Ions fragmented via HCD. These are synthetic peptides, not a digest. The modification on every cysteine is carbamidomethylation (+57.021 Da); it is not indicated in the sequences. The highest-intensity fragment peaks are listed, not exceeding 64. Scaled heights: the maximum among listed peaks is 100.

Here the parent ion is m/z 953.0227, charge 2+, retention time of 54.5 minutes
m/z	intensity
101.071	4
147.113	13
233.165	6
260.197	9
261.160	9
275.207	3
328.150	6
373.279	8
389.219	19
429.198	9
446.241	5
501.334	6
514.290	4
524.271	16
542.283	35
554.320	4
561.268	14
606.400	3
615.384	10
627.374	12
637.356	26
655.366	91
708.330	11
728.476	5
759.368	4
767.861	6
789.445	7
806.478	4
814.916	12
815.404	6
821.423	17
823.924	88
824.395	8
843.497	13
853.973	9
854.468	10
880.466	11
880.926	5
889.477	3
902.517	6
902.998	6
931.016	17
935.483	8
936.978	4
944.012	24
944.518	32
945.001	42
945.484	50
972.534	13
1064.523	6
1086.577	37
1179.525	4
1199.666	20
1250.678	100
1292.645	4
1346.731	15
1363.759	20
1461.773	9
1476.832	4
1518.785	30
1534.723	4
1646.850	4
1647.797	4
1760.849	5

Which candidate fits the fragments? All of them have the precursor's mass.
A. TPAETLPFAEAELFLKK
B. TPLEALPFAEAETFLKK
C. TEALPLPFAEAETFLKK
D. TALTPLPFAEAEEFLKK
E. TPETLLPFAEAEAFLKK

TPETLLPFAEAEAFLKK, labeled E.

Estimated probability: 0.99
Peak labels: 1250.678 (y11); 655.366 (b6); 542.283 (b5); 944.518 (precursor-NH3(2+)); 637.356 (b6-H2O); 944.012 (precursor-H2O(2+)); 1363.759 (y12); 524.271 (b5-H2O); 1346.731 (y12-NH3); 147.113 (y1); 627.374 (a6); 854.468 (y15(2+)+i); 429.198 (b4); 853.973 (y15(2+)); 261.160 (FL internal); 789.445 (y14(2+)); 328.150 (b3); 233.165 (FL-CO internal); 806.478 (y7); 514.290 (a5); 554.320 (PETLL internal); 275.207 (y2); 606.400 (y5)